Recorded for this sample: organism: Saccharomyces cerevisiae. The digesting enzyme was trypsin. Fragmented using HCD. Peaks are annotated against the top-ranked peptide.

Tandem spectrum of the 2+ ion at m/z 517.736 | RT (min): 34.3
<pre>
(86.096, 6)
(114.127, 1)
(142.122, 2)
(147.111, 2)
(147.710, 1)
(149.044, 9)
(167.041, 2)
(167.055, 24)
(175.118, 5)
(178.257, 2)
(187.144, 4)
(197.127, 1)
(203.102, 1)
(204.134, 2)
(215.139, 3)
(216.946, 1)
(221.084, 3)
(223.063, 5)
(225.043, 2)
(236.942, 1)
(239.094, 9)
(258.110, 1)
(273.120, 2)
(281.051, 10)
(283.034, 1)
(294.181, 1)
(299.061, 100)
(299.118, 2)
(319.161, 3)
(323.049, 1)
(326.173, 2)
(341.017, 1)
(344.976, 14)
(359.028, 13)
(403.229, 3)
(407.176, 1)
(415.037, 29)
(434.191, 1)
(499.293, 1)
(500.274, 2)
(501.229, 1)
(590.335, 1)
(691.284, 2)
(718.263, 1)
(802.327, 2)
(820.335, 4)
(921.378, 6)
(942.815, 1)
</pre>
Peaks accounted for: y1 +K = 147.111, y2 +G = 204.134, y3 +N(deam) = 319.161, y4 +D = 434.191, y6 +EQ = 691.284, y7 +E = 820.335, y8 +T = 921.378, b2 +IT = 215.139, y7-18 = 802.327, b2-18 = 197.127, b3-18 = 326.173, a2 = 187.144, Imm-L/I = 86.096
Potential peptides:
1. ITEEQDN(deam)GK | 90%
Share of listed intensity explained: 13%
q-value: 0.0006
Observed mass: 1033.457 Da